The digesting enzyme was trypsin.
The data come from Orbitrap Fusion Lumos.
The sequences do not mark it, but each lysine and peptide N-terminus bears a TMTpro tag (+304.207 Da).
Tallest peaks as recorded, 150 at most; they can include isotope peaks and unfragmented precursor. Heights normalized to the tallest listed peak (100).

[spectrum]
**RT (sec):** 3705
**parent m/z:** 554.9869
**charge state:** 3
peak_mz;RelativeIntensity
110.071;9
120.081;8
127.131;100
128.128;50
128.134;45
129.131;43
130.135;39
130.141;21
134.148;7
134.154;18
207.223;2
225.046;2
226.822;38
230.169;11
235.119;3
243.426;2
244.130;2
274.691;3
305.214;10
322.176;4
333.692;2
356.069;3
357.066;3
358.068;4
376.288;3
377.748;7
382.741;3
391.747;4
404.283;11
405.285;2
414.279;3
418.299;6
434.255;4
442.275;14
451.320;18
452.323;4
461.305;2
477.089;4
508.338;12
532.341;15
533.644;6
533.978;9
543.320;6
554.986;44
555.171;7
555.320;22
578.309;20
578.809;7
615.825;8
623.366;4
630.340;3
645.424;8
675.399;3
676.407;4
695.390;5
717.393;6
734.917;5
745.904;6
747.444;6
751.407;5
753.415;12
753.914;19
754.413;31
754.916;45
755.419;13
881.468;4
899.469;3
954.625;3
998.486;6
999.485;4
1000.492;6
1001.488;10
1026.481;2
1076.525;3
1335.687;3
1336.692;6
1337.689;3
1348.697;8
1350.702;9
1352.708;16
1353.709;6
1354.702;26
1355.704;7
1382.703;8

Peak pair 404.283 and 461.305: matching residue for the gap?
Spacing 57.022 -> glycine (G), residue mass 57.021.

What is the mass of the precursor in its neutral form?
1661.939 Da, found by subtracting 1.00728 from the m/z and multiplying the difference by 3.

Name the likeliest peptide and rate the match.
VGFRFEDGK
Confidence: 99%
Other contenders: none found

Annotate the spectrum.
120.08	imm(F)
127.13	tag reporter
128.13	tag reporter
128.13	tag reporter
129.13	tag reporter
130.14	tag reporter
130.14	tag reporter
134.15	tag reporter
134.15	tag reporter
305.21	tag ion
376.29	a1
382.74	b4++
404.28	b1
405.29	b1 isotope
451.32	y1
452.32	y1 isotope
461.31	b2
508.34	y2
554.99	precursor+++
555.32	precursor+++ isotope
578.31	b7++
578.81	b7++ isotope
623.37	y3
630.34	y8++
747.44	b4-NH3
881.47	y5-H2O
899.47	y5

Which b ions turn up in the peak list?
b1, b2, b4 and b7.

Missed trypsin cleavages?
Yes, 1; the enzyme did not cut after R4.

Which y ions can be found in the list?
y1, y2, y3, y5 and y8.

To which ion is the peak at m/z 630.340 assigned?
The peak at m/z 630.340 is y8++: the last 8 residues (GFRFEDGK), charge 2+.